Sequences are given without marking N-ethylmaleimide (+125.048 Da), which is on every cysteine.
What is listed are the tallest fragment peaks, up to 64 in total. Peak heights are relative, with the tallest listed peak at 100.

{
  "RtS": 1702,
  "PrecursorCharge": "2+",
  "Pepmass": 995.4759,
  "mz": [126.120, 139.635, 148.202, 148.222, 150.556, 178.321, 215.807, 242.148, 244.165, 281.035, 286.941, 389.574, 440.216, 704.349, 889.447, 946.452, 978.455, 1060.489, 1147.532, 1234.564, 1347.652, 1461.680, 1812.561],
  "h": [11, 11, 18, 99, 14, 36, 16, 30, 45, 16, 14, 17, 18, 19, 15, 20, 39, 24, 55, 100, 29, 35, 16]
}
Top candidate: LQESANLSSNGANGSSSAAPK (99%)
Modifications: none
Elemental formula: C79H132N26O34
Precursor mass error: -1.3 ppm
Intensity explained: 56%
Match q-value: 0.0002
Observed mass: 1988.937 Da
Order taken from the database: L1-Q2, E3-A5, A12-N13, G14-A19, P20-K21
Marked peaks:
* 244.165 = y2
* 704.349 = y8
* 889.447 = y10
* 946.452 = y11
* 1060.489 = y12
* 1147.532 = y13
* 1234.564 = y14
* 1347.652 = y15
* 1461.680 = y16
* 242.148 = b2
* 440.216 = b4-18

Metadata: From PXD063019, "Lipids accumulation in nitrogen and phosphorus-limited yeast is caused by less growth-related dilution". The study's record names Yarrowia lipolytica and Rhodotorula toruloides. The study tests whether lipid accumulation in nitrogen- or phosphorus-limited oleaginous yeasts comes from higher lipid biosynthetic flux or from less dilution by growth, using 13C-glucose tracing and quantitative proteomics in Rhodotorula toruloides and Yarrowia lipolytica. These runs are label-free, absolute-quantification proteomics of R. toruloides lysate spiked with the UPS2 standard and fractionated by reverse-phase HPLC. Protein cleavage by trypsin. Fragmentation was carried out by HCD.